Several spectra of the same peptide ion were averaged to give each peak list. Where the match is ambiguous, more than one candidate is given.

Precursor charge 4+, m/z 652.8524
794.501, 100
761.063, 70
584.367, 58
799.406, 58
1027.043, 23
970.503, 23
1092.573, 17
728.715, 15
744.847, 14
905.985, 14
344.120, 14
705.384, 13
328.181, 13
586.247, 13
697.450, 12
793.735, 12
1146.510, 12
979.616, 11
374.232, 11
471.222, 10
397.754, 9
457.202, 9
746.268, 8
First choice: LVDPMLEC(cam)LKEWDGKPLPINIK (high)
Formula: C119H194N28O33S2
Monoisotopic mass: 2607.3805 Da
Share of listed intensity explained: 89%
Bonds covered: 12 of 21
Organism: Zea mays
Residues whose order the peaks leave open: L1-V2, C8-K10, E11-D13, G14-K15, P18-I19, N20-K22
Labelled peaks:
794.501, 100 (y_7)
761.063, 70 (y_19^3)
584.367, 58 (y_5)
799.406, 58 (y_20^3)
1027.043, 23 (y_17^2)
970.503, 23 (y_16^2)
1092.573, 17 (y_18^2)
728.715, 15 (y_18^3)
744.847, 14 (?)
905.985, 14 (y_15^2)
344.120, 14 (int(DPM))
705.384, 13 (y_12^2)
328.181, 13 (b_3)
586.247, 13 (?)
697.450, 12 (y_6)
793.735, 12 (?)
1146.510, 12 (?)
979.616, 11 (y_9)
374.232, 11 (y_3)
471.222, 10 (int(PMLE))
397.754, 9 (y_7^2)
457.202, 9 (int(DPML))
746.268, 8 (?)

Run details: The sample was taken from Zea mays. Fragmentation | CID.